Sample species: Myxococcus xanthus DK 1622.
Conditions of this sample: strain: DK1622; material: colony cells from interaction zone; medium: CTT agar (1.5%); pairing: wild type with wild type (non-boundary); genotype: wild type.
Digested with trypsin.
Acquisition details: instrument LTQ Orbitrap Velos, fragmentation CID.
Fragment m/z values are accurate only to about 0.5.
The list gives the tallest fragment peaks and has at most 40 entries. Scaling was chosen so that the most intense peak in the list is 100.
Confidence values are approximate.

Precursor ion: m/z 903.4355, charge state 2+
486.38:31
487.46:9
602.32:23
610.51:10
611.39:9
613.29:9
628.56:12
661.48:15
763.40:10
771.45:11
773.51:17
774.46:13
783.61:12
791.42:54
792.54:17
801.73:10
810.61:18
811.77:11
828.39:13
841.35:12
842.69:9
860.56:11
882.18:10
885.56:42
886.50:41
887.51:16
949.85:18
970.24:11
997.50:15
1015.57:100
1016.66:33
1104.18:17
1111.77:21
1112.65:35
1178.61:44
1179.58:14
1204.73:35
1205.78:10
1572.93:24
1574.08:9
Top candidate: QILSWYPSDNPGTLTN
ID confidence: very likely, 90%
Modified residues: none; Chemical formula: C81H120N20O27; Explained intensity: 53%; Bond coverage: 4 of 15; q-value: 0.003; Source protein: fructose-bisphosphate aldolase (MXAN_3743, Q1D5Z8); Residues: 26-41; Neutral mass: 1804.856 Da; Cleavage: one end was not made by the enzyme
Interpreted peaks: y6 602.32; y10 1015.57; y11 +Y 1178.61; b5 628.56; b6 +Y 791.42; b10 1204.73; b14 1572.93; y10-H2O 997.50; b5-H2O 610.51; b6-H2O 773.51; a6 763.40; a7 860.56; b6 isotope 792.54; y10 isotope 1016.66; y11 isotope 1179.58; b10 isotope 1205.78; b14 isotope 1574.08